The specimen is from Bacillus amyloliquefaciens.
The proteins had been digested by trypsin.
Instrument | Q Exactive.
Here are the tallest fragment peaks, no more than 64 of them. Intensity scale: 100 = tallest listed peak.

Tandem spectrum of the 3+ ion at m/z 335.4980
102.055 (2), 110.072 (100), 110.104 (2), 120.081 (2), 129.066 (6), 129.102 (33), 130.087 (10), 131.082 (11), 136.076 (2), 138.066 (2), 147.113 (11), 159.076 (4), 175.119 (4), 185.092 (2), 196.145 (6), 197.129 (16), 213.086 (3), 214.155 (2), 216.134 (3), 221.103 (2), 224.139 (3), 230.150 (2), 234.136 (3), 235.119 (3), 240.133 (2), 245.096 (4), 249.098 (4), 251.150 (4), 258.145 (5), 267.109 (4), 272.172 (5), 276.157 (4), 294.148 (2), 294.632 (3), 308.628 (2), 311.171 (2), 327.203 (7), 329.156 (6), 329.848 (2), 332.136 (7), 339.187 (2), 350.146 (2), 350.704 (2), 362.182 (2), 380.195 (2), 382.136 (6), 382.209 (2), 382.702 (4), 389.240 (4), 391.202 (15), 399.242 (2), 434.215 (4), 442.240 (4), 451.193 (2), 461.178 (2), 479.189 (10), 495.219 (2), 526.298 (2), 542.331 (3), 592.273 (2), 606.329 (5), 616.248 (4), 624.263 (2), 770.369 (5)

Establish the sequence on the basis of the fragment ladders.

Precursor neutral mass is 1003.472 Da (m/z 335.4980, charge state 3+).

y ions in order from the C-terminus, measured from water plus a proton (19.018):
y1 147.113: +128.095 = K
y2 276.157: +129.044 = E
y3 389.240: +113.083 = L/I
y4 526.298: +137.058 = H
y6 770.369: +244.071 = tentatively D + E, or M(+15.99) + P, order unknown
Delta (MH+ - last y): 234.11 = tentatively A + Y, or F + S, or H + P, order unknown

Start at 1.007 (a proton) and follow the b series from the N-terminus:
b2 235.119: +234.112 = tentatively A + Y, or F + S, or H + P, order unknown
b3 350.146: +115.027 = D
b4 479.189: +129.043 = E
b5 616.248: +137.059 = H
Whole peptide (MH+, less water) minus the last b ion: 370.22 = an unassigned stretch

Combined: {234.112}DEHLEK. These steps give only the mass of each gap. L is written for L/I.

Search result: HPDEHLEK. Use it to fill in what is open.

HP weighs 234.112, for the gap of 234.112.
Total: 1003.472 Da calculated, 1003.472 Da from the precursor.

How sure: 99%
Peaks accounted for: {"147.113": "y1", "276.157": "y2", "389.240": "y3", "526.298": "y4", "770.369": "y6", "434.215": "y7^2+", "235.119": "b2", "350.146": "b3", "479.189": "b4", "616.248": "b5", "308.628": "b5^2+", "129.102": "y1-18", "130.087": "y1-17", "258.145": "y2-18", "332.136": "b3-18", "461.178": "b4-18", "451.193": "a4", "185.092": "int. PD-28", "213.086": "int. PD", "249.098": "int. EH-18", "251.150": "int. HL", "267.109": "int. EH", "362.182": "int. EHL-18", "380.195": "int. EHL", "382.136": "int. DEH", "495.219": "int. DEHL", "592.273": "int. PDEHL", "102.055": "imm(E)", "110.072": "imm(H)"}